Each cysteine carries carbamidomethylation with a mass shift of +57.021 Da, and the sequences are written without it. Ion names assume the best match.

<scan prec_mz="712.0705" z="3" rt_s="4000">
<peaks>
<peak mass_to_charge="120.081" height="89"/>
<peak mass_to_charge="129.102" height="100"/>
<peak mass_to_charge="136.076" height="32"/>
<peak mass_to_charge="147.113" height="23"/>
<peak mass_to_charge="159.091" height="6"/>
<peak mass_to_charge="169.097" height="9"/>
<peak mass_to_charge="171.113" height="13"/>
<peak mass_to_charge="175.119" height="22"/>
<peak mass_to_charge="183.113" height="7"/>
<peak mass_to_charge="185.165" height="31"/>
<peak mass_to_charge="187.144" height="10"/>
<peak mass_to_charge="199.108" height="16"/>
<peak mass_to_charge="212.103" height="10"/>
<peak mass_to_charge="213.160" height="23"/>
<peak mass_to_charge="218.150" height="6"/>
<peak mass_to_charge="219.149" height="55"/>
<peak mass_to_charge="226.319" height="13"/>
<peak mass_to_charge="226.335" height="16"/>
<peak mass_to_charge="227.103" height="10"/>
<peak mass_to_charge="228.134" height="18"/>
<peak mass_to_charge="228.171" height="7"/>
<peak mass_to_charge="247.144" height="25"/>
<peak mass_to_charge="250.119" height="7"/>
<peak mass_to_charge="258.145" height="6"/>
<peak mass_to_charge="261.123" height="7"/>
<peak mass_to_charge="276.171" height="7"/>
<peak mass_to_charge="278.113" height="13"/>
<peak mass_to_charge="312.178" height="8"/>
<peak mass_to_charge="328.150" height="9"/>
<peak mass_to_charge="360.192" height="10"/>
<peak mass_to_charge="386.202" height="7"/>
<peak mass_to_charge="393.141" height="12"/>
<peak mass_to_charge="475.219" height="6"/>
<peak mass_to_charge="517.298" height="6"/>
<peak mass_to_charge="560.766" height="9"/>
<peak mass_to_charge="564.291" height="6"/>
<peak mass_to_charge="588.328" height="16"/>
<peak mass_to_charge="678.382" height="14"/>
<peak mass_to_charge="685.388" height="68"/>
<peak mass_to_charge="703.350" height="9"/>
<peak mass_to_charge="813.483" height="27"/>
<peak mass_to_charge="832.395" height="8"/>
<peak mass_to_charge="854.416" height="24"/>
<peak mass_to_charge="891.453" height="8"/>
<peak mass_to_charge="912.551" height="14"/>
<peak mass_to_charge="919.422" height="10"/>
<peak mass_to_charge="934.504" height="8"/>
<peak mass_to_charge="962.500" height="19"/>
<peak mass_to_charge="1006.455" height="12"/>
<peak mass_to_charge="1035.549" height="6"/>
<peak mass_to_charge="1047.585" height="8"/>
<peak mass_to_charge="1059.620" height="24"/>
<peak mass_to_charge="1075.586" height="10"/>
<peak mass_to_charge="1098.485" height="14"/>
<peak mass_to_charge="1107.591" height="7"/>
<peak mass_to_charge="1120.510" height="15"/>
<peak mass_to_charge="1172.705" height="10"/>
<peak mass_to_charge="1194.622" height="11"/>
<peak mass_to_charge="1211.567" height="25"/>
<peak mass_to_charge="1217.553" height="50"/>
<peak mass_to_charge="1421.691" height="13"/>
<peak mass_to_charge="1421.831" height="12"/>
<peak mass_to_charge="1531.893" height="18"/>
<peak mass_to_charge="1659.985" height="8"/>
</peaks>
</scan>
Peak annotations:
  147.113 y1
  517.298 y4
  685.388 y6
  813.483 y7
  912.551 y8
  1059.620 y9
  1172.705 y10
  1531.893 y13
  1659.985 y14
  678.382 y17^3+
  199.108 b2
  328.150 b3
  475.219 b4
  962.500 b8
  1075.586 b9
  129.102 y1-H2O
  258.145 y2-H2O
  386.202 y3-H2O
  171.113 a2
  934.504 a8
  1047.585 a9
  360.192 internal-PYV
  120.081 F immonium
  136.076 Y immonium
Peptide: TPEFKPYVIFVKPAIQEK 99%
Explained intensity: 49% | Bond coverage: 12 of 17 | Protein match: MAGUK p55 subfamily member 3 (Mpp3, O88954) | Order not fixed by the main ion series: P6-V8, P13-A14, I15-E17

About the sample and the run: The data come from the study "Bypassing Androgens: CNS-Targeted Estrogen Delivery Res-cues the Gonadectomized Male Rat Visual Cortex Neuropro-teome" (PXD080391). The sample was taken from Rattus norvegicus. The peptides result from digestion with trypsin. For these measurements the instrument was Orbitrap Exploris 480.